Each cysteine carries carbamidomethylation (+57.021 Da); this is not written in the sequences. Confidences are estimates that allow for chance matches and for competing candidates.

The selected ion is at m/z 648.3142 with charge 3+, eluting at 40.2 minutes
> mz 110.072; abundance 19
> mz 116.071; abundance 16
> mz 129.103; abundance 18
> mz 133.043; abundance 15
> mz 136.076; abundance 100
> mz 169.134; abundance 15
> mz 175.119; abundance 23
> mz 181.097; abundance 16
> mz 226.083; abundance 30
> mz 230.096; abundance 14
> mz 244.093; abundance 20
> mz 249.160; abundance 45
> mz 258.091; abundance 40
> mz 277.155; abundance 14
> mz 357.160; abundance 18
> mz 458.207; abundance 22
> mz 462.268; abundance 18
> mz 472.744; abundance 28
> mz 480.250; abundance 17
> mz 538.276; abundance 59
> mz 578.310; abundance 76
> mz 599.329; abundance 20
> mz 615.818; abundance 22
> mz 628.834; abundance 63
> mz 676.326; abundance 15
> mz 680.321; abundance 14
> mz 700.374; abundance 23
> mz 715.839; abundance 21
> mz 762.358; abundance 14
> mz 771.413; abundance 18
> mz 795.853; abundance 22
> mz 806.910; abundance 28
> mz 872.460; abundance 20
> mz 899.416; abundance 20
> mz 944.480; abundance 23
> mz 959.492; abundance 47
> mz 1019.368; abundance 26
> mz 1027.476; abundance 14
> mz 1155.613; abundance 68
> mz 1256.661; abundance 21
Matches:
* ENSPCVTPVSTATHSLSR (very strong)
PTMs: only the fixed ones
Molecular formula: C79H131N25O30S
Calculated mass: 1941.9214 Da
Precursor mass error: -0.3 ppm
Backbone bonds with an ion: 11 of 17
Neutral mass: 1941.921 Da
Order not shown by the fragments: E1-N2, P4-V6, P8-V9, S15-S17
What each peak is:
> mz 110.072; abundance 19; id imm(H)
> mz 116.071; abundance 16; id none
> mz 129.103; abundance 18; id none
> mz 133.043; abundance 15; id imm(C(cam))
> mz 136.076; abundance 100; id none
> mz 169.134; abundance 15; id none
> mz 175.119; abundance 23; id y1
> mz 181.097; abundance 16; id none
> mz 226.083; abundance 30; id b2-H2O
> mz 230.096; abundance 14; id internal PC-CO
> mz 244.093; abundance 20; id b2
> mz 249.160; abundance 45; id none
> mz 258.091; abundance 40; id internal PC
> mz 277.155; abundance 14; id none
> mz 357.160; abundance 18; id internal PCV
> mz 458.207; abundance 22; id internal PCVT
> mz 462.268; abundance 18; id y4
> mz 472.744; abundance 28; id none
> mz 480.250; abundance 17; id y9^2+
> mz 538.276; abundance 59; id y15^3+
> mz 578.310; abundance 76; id y11^2+
> mz 599.329; abundance 20; id y5
> mz 615.818; abundance 22; id none
> mz 628.834; abundance 63; id y12^2+
> mz 676.326; abundance 15; id none
> mz 680.321; abundance 14; id none
> mz 700.374; abundance 23; id y6
> mz 715.839; abundance 21; id none
> mz 762.358; abundance 14; id none
> mz 771.413; abundance 18; id y7
> mz 795.853; abundance 22; id none
> mz 806.910; abundance 28; id y15^2+
> mz 872.460; abundance 20; id y8
> mz 899.416; abundance 20; id none
> mz 944.480; abundance 23; id none
> mz 959.492; abundance 47; id y9
> mz 1019.368; abundance 26; id none
> mz 1027.476; abundance 14; id none
> mz 1155.613; abundance 68; id y11
> mz 1256.661; abundance 21; id y12

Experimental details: The material is from Homo sapiens. Sample conditions: material: kidney tissue; method: LC-MS/MS, Q Exactive HF. Enzyme: trypsin. The experiment used HCD for fragmentation.